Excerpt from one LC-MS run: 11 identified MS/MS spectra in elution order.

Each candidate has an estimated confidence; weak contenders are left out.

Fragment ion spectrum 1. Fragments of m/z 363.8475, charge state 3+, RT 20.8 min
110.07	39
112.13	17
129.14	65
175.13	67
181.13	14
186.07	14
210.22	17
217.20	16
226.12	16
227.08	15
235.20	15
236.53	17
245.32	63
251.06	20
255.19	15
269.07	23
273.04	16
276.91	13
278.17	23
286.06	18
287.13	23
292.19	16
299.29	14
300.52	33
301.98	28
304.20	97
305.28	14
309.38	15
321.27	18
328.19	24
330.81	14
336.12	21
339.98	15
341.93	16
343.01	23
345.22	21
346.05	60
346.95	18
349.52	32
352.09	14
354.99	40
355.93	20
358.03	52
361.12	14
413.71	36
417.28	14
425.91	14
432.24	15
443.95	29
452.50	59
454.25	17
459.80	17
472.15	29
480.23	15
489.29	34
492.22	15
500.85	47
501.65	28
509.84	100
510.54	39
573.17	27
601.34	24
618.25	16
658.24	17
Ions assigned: 175.13 -> y1; 245.32 -> y4++; 304.20 -> y2; 358.03 -> precursor-H2O+++; 432.24 -> y3; 452.50 -> y7++; 472.15 -> b4; 489.29 -> y4; 509.84 -> y8++; 601.34 -> b5; 618.25 -> y5; 658.24 -> b6
Suggested sequence: ADREEGKER
Assignment confidence: almost certain, 99%
Alternative assignments: n/a
Matched intensity: 33%
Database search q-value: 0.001

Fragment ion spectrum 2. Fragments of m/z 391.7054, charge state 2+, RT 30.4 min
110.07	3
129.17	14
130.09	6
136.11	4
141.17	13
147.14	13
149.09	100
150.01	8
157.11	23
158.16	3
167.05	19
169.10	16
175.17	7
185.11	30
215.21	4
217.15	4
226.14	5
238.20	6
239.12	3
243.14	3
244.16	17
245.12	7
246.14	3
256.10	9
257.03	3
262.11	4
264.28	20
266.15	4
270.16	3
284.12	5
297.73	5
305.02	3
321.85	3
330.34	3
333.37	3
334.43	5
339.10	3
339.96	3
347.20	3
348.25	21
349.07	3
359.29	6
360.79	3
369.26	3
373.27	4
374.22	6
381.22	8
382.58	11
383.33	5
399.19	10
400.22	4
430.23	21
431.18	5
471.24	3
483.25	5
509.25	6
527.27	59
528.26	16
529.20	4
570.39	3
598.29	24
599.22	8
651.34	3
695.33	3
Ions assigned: 129.17 -> y1-H2O; 147.14 -> y1; 157.11 -> a2; 167.05 -> b2-H2O; 185.11 -> b2; 238.20 -> b3-H2O; 244.16 -> y2-H2O; 256.10 -> b3; 262.11 -> y2; 264.28 -> y5++; 348.25 -> y7++; 382.58 -> precursor-H2O++; 430.23 -> y4; 431.18 -> y4 M+1; 509.25 -> y5-H2O; 527.27 -> y5; 528.26 -> y5 M+1; 598.29 -> y6; 599.22 -> y6 M+1; 695.33 -> y7
Suggested sequence: SPAPPADK
Assignment confidence: almost certain, 99%
Alternative assignments: n/a
Matched intensity: 52%
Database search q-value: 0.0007

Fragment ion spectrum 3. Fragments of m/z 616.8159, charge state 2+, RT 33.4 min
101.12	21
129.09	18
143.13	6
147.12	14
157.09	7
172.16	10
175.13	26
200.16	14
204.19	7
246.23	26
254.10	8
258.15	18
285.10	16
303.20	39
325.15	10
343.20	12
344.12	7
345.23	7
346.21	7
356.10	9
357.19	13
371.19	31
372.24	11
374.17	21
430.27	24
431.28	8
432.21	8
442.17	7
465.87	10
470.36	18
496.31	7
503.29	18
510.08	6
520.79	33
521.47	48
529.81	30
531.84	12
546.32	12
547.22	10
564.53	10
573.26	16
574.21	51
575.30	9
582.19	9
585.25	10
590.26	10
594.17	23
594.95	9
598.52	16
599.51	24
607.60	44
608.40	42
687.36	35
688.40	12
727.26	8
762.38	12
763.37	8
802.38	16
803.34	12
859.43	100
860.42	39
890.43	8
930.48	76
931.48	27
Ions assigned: 157.09 -> y1-H2O; 175.13 -> y1; 246.23 -> y2; 356.10 -> b4-H2O; 357.19 -> b4-NH3 or y3-NH3; 374.17 -> y3 or b4; 430.27 -> y8++ or b9++; 503.29 -> y4; 546.32 -> b6; 574.21 -> y5; 575.30 -> y5 M+1; 607.60 -> precursor-H2O++; 687.36 -> y6; 688.40 -> y6 M+1; 802.38 -> y7; 859.43 -> y8; 860.42 -> y8 M+1
Suggested sequence: TKGSGDLAEQAR
Assignment confidence: highly likely, 95%
Alternative assignments: n/a
Matched intensity: 37%
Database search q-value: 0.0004

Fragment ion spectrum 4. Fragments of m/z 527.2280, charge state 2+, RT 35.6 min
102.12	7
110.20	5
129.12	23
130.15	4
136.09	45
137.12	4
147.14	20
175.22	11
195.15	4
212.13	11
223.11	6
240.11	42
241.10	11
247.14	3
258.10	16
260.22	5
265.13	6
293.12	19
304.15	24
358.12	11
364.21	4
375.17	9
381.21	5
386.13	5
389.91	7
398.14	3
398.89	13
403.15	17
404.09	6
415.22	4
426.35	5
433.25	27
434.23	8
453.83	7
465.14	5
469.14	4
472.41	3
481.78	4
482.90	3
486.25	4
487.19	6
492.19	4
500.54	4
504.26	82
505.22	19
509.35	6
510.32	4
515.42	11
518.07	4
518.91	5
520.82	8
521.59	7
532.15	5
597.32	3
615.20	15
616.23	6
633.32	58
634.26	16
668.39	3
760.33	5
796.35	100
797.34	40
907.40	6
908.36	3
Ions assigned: 102.12 -> a1; 136.09 -> imm Y; 175.22 -> y1; 240.11 -> b2-H2O; 258.10 -> b2; 304.15 -> y2; 398.89 -> y6++; 403.15 -> b3-H2O; 415.22 -> y3-H2O; 433.25 -> y3; 434.23 -> y3 M+1; 486.25 -> y4-H2O; 487.19 -> y4-NH3; 504.26 -> y4; 505.22 -> y4 M+1; 532.15 -> b4-H2O; 615.20 -> y5-H2O; 633.32 -> y5; 634.26 -> y5 M+1; 796.35 -> y6; 797.34 -> y6 M+1; 907.40 -> y7-NH3; 908.36 -> y7-NH3 M+1
Suggested sequence: EQYEAEER
Assignment confidence: almost certain, 99%
Alternative assignments: n/a
Matched intensity: 68%
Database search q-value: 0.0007

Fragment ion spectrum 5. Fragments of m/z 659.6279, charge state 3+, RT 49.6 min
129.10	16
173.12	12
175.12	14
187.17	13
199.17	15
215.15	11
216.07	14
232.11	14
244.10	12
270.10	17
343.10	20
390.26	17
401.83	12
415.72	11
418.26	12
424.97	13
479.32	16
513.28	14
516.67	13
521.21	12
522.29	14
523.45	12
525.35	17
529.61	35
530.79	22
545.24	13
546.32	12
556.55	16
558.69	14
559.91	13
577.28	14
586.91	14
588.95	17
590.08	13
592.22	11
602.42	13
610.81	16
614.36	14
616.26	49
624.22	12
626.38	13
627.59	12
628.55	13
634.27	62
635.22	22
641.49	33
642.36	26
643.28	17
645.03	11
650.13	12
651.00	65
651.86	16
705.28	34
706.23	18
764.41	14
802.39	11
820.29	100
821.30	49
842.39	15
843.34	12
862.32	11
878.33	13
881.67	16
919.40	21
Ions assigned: 175.12 -> y1; 244.10 -> y2-H2O; 270.10 -> b3-H2O; 479.32 -> b9++; 529.61 -> b10++; 545.24 -> b5; 577.28 -> y5; 616.26 -> b6; 634.27 -> y6; 635.22 -> y6 M+1; 705.28 -> y7; 706.23 -> y7 M+1; 820.29 -> y8; 821.30 -> y8 M+1; 842.39 -> b8; 919.40 -> y9
Suggested sequence: ASEKEAPEDTVDAGEEGSR
Assignment confidence: almost certain, 99%
Alternative assignments: n/a
Matched intensity: 40%
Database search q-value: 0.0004

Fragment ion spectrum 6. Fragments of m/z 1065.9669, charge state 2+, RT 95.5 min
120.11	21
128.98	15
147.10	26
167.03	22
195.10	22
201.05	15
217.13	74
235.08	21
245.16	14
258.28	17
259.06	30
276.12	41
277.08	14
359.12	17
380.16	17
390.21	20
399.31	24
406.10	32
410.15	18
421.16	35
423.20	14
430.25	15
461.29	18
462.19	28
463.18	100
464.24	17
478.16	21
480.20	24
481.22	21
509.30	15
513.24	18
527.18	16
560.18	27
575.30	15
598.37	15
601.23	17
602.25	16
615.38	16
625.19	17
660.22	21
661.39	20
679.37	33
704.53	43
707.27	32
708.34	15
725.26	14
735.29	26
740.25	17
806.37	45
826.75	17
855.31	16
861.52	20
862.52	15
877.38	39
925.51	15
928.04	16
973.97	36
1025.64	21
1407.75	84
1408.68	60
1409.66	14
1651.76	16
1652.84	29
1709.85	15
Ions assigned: 120.11 -> imm F; 259.06 -> b2-NH3; 276.12 -> b2; 390.21 -> y3; 406.10 -> b3-NH3; 423.20 -> b3; 461.29 -> y4; 462.19 -> b4-H2O; 463.18 -> b4-NH3; 464.24 -> b4-NH3 M+1; 480.20 -> b4; 560.18 -> b5-NH3; 575.30 -> y5; 704.53 -> y14++; 707.27 -> b6-NH3; 708.34 -> b6-NH3 M+1; 735.29 -> y6; 806.37 -> y7; 877.38 -> y8; 1407.75 -> y14; 1408.68 -> y14 M+1; 1651.76 -> y16
Suggested sequence: QM[+15.9949]FGPFPSSSATAAC[+57.0215]NATNR
Assignment confidence: almost certain, 99%
Alternative assignments: n/a
Matched intensity: 47%
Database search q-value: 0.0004

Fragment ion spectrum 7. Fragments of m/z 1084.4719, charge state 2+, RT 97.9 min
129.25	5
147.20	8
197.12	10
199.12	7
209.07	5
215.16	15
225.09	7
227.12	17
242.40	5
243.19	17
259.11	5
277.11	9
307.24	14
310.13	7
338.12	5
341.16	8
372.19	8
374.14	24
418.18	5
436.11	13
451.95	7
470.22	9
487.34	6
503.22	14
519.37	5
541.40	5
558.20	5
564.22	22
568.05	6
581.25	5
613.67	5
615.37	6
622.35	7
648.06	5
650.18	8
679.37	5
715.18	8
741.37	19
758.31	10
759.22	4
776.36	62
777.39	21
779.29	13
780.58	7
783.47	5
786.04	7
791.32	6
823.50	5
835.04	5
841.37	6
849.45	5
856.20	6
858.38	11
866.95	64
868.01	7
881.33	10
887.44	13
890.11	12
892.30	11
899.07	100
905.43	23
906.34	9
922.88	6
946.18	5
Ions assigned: 147.20 -> y1; 215.16 -> a2; 225.09 -> b2-H2O; 243.19 -> b2; 307.24 -> y2; 372.19 -> b3; 418.18 -> y3-H2O; 436.11 -> y3; 564.22 -> y4; 679.37 -> y5; 758.31 -> y6-H2O; 759.22 -> y6-H2O M+1; 776.36 -> y6; 777.39 -> y6 M+1; 786.04 -> y12++; 866.95 -> b14++; 887.44 -> y7-H2O; 890.11 -> y14-H2O++; 899.07 -> y14++; 905.43 -> y7; 906.34 -> y7 M+1
Suggested sequence: ELEPEM[+15.9949]EFEIEPDKEC[+57.0215]K
Assignment confidence: almost certain, 99%
Alternative assignments: n/a
Matched intensity: 57%
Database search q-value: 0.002

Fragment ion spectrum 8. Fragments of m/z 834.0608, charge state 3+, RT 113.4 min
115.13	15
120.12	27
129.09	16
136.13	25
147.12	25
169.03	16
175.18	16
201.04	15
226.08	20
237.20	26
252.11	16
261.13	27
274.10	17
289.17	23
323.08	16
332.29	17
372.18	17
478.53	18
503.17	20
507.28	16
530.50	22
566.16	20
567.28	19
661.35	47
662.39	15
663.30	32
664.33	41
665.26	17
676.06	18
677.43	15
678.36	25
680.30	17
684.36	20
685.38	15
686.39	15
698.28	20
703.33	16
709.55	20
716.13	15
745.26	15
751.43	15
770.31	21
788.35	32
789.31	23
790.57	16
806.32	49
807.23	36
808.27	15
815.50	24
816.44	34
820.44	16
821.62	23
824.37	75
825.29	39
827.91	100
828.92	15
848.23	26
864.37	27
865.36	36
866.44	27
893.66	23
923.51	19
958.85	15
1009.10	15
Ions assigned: 129.09 -> y1-H2O; 136.13 -> imm Y; 147.12 -> y1; 237.20 -> a2; 252.11 -> y4++; 261.13 -> y2; 372.18 -> y3-H2O; 503.17 -> y4; 661.35 -> y6; 662.39 -> y6 M+1; 678.36 -> b7; 788.35 -> b8-H2O; 806.32 -> b8; 824.37 -> y7; 825.29 -> y7 M+1; 827.91 -> precursor-H2O+++; 848.23 -> y15++; 923.51 -> y8
Suggested sequence: TYDGPGSQPVIC[+57.0215]QSSVYGTLENK
Assignment confidence: highly likely, 90%
Alternative assignments: n/a
Matched intensity: 39%
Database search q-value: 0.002

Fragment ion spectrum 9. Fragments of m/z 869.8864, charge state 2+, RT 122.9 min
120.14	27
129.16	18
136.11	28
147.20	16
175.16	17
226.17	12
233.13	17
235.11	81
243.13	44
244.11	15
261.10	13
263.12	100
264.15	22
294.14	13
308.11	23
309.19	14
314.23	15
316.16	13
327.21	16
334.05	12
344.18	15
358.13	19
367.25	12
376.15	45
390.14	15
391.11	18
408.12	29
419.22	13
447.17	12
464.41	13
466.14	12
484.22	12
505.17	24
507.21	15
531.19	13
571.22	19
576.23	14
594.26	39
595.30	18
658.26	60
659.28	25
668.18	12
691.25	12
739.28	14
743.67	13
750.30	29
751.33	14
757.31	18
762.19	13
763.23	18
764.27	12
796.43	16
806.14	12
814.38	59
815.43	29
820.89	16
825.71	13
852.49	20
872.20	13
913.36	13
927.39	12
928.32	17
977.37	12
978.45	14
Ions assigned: 120.14 -> imm F; 136.11 -> imm Y; 147.20 -> y1; 235.11 -> a2; 263.12 -> b2; 294.14 -> y2; 358.13 -> b3-H2O; 376.15 -> b3; 390.14 -> y3-H2O; 391.11 -> y3-NH3; 408.12 -> y3; 505.17 -> b4; 571.22 -> y4; 576.23 -> b5; 658.26 -> y5; 659.28 -> y5 M+1; 691.25 -> b6; 739.28 -> y6-H2O or y13++; 757.31 -> y6; 814.38 -> y7; 815.43 -> y7 M+1; 977.37 -> y8
Suggested sequence: DFLEADAYGVSYNM[+15.9949]K
Assignment confidence: almost certain, 99%
Alternative assignments: n/a
Matched intensity: 50%
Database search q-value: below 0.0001

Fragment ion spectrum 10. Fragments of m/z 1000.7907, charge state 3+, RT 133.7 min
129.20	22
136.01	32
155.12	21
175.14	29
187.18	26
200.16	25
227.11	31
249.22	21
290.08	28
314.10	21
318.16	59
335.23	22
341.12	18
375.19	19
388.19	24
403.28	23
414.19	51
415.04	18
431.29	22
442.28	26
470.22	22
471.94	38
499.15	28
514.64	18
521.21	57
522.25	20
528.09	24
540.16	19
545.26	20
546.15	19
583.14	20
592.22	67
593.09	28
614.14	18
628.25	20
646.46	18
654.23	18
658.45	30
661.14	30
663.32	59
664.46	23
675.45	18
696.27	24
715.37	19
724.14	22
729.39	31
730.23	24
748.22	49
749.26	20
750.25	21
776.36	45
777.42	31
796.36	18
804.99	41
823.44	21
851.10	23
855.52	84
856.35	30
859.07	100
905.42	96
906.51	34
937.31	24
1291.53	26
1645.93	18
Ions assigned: 136.01 -> imm Y; 175.14 -> y1; 249.22 -> a2; 335.23 -> y2; 414.19 -> b3; 415.04 -> b3 M+1; 521.21 -> y4; 522.25 -> y4 M+1; 592.22 -> y5; 593.09 -> y5 M+1; 646.46 -> b11++; 661.14 -> b5; 663.32 -> y6; 664.46 -> y6 M+1; 748.22 -> b6; 749.26 -> b6 M+1; 776.36 -> y7; 804.99 -> b14++; 855.52 -> y15++; 905.42 -> y8; 906.51 -> y8 M+1; 1291.53 -> b11
Suggested sequence: YIHC[+57.0215]SSPDTTEPGYINIM[+15.9949]ELAASVC[+57.0215]R
Assignment confidence: almost certain, 99%
Alternative assignments: n/a
Matched intensity: 44%
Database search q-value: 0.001

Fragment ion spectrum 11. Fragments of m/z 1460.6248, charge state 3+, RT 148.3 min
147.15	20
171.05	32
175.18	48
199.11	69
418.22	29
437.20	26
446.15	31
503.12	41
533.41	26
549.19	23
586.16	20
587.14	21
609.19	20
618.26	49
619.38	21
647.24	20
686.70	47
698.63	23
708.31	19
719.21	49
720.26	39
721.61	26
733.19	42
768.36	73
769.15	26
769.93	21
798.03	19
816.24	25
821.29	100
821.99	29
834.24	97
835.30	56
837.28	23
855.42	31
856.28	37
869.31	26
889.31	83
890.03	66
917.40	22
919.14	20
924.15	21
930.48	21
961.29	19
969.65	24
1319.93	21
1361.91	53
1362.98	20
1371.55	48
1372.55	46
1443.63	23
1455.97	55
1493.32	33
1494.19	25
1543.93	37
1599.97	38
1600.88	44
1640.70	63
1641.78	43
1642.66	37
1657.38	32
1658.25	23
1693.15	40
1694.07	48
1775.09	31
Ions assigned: 171.05 -> a2; 175.18 -> y1; 199.11 -> b2; 437.20 -> y3; 446.15 -> b4; 586.16 -> b6-H2O; 587.14 -> y10++ or b6-NH3; 719.21 -> b7; 721.61 -> y20+++ or y13++; 768.36 -> y6; 816.24 -> b8-H2O; 834.24 -> b8; 835.30 -> b8 M+1; 837.28 -> y7-H2O; 855.42 -> y7; 919.14 -> y17++; 969.65 -> y18++; 1371.55 -> y12; 1372.55 -> y12 M+1; 1493.32 -> y27++; 1640.70 -> y15; 1641.78 -> y15 M+1
Suggested sequence: TPSC[+57.0215]SADDYADLVFDC[+57.0215]ADSQHSTPVPTAPTSAC[+57.0215]SPSFFDR
Assignment confidence: highly likely, 90%
Alternative assignments: n/a
Matched intensity: 39%
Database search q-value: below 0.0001

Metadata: The peptides come from proteins digested with trypsin. Fragmentation used: HCD. Expect fragment mass errors of up to 0.5 m/z.